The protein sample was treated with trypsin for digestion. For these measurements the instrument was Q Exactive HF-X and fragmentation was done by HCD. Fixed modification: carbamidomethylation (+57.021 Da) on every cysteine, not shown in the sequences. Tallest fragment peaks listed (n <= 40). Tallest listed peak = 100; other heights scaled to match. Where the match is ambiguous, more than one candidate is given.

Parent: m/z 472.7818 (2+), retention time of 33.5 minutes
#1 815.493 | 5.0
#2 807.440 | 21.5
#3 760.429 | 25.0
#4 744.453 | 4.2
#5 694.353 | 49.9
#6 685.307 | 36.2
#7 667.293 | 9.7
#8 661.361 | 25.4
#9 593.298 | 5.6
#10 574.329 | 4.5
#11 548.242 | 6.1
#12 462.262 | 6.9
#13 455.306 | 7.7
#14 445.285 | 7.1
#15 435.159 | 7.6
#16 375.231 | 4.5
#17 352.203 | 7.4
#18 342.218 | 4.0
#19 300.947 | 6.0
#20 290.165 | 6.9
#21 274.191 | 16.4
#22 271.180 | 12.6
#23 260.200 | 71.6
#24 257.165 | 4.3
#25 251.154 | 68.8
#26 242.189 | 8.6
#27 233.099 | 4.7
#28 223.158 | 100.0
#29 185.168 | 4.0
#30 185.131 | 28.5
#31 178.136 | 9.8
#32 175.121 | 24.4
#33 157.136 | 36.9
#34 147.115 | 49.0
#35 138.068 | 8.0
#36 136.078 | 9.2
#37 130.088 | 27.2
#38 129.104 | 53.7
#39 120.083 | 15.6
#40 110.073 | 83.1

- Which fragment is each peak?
  147.115: y1
445.285: y4
574.329: y5
661.361: y6
760.429: y7
185.131: b2
129.104: y1-H2O
130.088: y1-NH3
257.165: y2-H2O
157.136: a2

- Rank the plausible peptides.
  ALVSEGIQK
Certainty: 98%

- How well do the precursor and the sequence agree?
  theoretical_mz=472.7742; error=+16.1 ppm.